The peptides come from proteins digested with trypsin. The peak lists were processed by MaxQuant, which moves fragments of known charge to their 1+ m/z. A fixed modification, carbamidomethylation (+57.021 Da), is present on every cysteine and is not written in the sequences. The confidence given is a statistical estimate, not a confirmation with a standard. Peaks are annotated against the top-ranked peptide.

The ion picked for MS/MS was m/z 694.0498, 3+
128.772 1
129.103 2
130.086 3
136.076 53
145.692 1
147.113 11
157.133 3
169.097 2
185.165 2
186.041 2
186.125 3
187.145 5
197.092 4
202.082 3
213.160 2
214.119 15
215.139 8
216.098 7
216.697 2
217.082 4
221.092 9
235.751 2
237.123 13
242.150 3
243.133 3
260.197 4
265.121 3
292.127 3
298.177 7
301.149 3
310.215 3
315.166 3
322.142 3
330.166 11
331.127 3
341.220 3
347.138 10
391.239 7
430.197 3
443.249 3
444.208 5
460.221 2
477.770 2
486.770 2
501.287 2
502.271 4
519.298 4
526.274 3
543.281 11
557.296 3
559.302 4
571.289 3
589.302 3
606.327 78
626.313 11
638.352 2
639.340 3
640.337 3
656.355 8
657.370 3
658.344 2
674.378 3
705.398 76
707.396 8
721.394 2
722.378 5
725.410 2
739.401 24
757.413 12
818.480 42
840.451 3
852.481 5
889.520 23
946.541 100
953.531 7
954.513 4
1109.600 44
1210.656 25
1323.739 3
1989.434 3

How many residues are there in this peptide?
Residues: 19.

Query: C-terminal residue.
Lysine, i.e. K.

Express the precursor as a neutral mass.
Subtract 1.00728 from the m/z and multiply the result by 3: 2079.128 Da.

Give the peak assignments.
147.11  y1 +K
260.20  y2 +L
391.24  y3 +M
519.30  y4 +Q
606.33  y5 +S
705.40  y6 +V
818.48  y7 +L
889.52  y8 +A
946.54  y9 +G
1109.60  y10 +Y
1210.66  y11 +T
1323.74  y12 +L
214.12  b2 +VN
301.15  b3 +S
430.20  b4 +E
543.28  b5 +L
656.36  b6 +L
757.41  b7 +T
129.10  y1-18
130.09  y1-17
501.29  y4-18
502.27  y4-17
589.30  y5-17
197.09  b2-17
638.35  b6-18
639.34  b6-17
739.40  b7-18
852.48  b8-18
953.53  b9-18
954.51  b9-17
186.13  a2
185.17  internal LV-28
187.15  internal LT-28
202.08  internal NS
213.16  internal LV
215.14  internal LT
216.10  internal SQ
217.08  internal SE
221.09  internal YG
237.12  internal TY-28
242.15  internal GAL
243.13  internal EL
265.12  internal TY
315.17  internal VSQ
322.14  internal TYG
330.17  internal SEL
331.13  internal NSE
341.22  internal GALV
347.14  internal SQM
443.25  internal SELL
444.21  internal NSEL
460.22  internal SQML
136.08  imm Y

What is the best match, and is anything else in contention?
VNSELLTLTYGALVSQMLK 0.99

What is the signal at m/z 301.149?
That's b3 at m/z 301.149, in other words the first 3 residues (VNS), charge 1+.

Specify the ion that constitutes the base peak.
The peak at m/z 946.541 is the ion y9, which here means the last 9 residues (GALVSQMLK), charge 1+.

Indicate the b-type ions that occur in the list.
b2, b3, b4, b5, b6 and b7.

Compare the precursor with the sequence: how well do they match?
The calculated value is m/z 694.0501, and the resulting error is -0.5 ppm.